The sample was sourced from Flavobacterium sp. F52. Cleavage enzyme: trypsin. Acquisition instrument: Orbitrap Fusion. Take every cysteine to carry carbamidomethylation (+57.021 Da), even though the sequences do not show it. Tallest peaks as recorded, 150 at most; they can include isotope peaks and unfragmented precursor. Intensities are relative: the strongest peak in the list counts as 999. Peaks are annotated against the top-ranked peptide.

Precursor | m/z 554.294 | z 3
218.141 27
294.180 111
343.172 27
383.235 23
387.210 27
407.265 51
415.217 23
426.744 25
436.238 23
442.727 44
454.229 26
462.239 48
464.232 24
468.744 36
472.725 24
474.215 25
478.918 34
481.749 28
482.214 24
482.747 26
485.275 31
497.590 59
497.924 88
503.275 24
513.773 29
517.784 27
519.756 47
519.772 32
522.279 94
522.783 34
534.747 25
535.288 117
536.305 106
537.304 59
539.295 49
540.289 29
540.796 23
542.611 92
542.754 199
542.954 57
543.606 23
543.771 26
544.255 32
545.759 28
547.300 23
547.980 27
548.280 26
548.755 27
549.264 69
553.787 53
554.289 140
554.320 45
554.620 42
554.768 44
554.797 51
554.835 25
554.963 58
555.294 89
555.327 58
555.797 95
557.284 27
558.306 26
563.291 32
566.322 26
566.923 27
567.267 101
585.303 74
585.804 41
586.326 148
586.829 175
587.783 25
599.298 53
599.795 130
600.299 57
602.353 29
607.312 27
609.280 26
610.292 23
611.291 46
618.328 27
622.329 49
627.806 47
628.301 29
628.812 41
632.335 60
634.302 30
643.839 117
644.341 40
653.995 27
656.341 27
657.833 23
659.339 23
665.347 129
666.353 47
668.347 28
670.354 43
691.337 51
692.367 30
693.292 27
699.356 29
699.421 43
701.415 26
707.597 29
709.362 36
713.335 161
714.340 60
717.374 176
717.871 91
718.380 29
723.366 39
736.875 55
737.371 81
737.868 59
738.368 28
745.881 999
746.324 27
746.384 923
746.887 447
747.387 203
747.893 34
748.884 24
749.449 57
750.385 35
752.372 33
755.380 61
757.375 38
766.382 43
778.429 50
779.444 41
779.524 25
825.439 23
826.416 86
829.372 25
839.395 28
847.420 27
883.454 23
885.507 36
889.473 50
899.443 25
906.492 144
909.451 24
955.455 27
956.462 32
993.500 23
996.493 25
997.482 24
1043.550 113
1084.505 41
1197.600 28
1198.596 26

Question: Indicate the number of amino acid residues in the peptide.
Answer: It has 14 residues.

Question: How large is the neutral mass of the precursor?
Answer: Computed: 1659.860 Da. Method: (m/z − 1.00728) × 3.

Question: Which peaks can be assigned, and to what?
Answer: y2 +FK (294.180), y3 +L (407.265), y4 +E (536.305), y5 +E (665.347), y6 +I (778.429), y7 +Q (906.492), y8 +H (1043.550), y8++ (522.279), y9++ +K (586.326), y10++ +D (643.839), y11++ +F (717.374), y12++ +G (745.881), y12+++ (497.590), y13+++ +I (535.288), b6 (618.328), b7 +H (755.380), b10++ +QIE (563.291), b11++ +E (627.806), y7-NH3 (889.473), y12-H2O++ (736.875), b7-H2O (737.371), b13-H2O++ (748.884), y12+++ M+1 (497.924), y8++ M+1 (522.783), y4 M+1 (537.304), y9++ M+1 (586.829), y10++ M+1 (644.341), y5 M+1 (666.353), y11++ M+1 (717.871), b7-H2O M+1 (738.368), y12++ M+1 (746.384), y12++ M+2 (746.887), y12++ M+3 (747.387)

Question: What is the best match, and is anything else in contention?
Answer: GIGFDKHQIEELFK - 0.99